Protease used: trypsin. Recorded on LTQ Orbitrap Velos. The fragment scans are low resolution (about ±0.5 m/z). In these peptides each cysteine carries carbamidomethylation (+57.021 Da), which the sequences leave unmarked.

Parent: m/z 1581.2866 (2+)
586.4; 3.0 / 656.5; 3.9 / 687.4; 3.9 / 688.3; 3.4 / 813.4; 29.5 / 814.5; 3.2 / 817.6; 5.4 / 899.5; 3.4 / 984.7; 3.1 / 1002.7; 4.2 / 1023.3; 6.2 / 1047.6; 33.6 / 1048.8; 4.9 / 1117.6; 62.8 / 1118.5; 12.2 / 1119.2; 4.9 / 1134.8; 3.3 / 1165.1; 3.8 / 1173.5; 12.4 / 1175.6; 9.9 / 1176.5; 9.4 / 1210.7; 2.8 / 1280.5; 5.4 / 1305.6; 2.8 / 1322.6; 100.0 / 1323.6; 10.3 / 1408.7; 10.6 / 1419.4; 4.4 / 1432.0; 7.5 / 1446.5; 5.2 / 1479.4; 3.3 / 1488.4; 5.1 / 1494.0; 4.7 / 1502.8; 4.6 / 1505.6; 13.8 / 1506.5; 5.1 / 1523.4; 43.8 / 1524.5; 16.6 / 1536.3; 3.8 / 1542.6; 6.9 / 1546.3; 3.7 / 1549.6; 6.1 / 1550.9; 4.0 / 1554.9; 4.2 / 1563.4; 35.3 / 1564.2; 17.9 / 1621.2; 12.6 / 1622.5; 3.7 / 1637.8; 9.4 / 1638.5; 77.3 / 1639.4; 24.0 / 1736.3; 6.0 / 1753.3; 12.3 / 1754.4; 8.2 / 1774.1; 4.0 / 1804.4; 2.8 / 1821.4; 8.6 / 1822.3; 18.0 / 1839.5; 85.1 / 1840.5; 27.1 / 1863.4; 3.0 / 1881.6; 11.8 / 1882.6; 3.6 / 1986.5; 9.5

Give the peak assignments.
ion	m/z
y7	813.4
y9 +PH	1047.6
y11 +GA	1175.6
y12 +F	1322.6
y15 +NSD	1638.5
y17 +KD	1881.6
y21^2	1173.5
b7	817.6
b9 +KG	1002.7
b10 +D	1117.6
b11 +Y	1280.5
b12 +K	1408.7
b13 +D	1523.4
b14 +N	1637.8
b16 +SD	1839.5
y12-NH3	1305.6
b13-H2O	1505.6
y7+i	814.5
y9+i	1048.8
y12+i	1323.6
y15+i	1639.4
b16+i	1840.5
y17+i	1882.6

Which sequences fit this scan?
GLQYLLEKGDYKDNSDFGAPHPQVQSVR
Posterior probability: 99%
Also possible: none found

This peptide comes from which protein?
Beta-crystallin B2 (Crybb2, P62697), residues 161 to 188.

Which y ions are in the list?
y7, y9, y11, y12, y15, y17 and y21.

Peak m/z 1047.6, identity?
What appears at m/z 1047.6 is y9, namely the last 9 residues (PHPQVQSVR), charge 1+.